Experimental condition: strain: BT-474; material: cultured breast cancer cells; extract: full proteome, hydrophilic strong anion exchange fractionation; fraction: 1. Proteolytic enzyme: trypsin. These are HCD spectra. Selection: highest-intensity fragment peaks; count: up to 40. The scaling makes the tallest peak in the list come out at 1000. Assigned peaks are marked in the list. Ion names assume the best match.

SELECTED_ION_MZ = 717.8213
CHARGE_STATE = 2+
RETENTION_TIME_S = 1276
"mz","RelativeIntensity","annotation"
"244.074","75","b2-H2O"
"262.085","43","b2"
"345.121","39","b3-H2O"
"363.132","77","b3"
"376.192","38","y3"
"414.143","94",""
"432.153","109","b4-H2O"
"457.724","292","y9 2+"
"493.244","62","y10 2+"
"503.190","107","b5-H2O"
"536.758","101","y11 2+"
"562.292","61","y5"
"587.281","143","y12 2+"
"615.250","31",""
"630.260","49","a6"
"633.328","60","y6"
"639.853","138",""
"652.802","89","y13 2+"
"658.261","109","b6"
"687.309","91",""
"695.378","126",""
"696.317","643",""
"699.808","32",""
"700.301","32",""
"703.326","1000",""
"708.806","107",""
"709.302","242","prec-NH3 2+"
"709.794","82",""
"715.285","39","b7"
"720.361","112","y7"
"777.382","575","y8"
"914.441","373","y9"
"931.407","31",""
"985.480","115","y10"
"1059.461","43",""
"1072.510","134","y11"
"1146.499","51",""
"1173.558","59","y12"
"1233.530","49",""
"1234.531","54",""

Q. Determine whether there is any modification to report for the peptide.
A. Yes. To be listed: carbamylation on the N-terminus.

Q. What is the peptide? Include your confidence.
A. [+43.0058]-SMTSAHGSASVNSR
Posterior probability: 99%

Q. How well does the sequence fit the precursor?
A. With a calculated m/z of 717.8231, the error comes to -2.6 ppm.